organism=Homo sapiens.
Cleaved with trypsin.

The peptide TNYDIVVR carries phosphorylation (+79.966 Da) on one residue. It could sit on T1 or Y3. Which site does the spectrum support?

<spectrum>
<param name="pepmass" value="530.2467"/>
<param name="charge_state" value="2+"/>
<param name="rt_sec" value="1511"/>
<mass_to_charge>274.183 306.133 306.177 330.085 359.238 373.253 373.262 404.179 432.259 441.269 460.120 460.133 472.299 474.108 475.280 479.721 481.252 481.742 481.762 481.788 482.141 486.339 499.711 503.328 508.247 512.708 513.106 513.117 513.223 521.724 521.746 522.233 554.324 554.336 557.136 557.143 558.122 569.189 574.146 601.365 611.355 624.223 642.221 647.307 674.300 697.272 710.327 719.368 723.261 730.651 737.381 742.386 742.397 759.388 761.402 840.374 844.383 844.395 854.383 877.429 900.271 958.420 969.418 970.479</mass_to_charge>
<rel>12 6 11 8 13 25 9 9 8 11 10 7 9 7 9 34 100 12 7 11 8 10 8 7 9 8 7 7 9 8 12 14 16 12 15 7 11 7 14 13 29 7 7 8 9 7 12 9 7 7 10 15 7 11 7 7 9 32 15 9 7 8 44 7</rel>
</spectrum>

The fragment evidence, y7^2+ at 479.721, y6 at 844.395 and y7 at 958.420, agrees with Y3 but not with T1. Result: site Y3, TNY(+79.97)DIVVR.

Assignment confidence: confident
Interpreted peaks:
- y2, 274.183
- y3, 373.253
- y4, 486.339
- y5, 601.365
- y6, 844.395
- y7, 958.420
- y7^2+, 479.721
- b4, 574.146
- b4-NH3, 557.136
- prec-H3PO4^2+, 481.252
- prec-NH3^2+, 521.724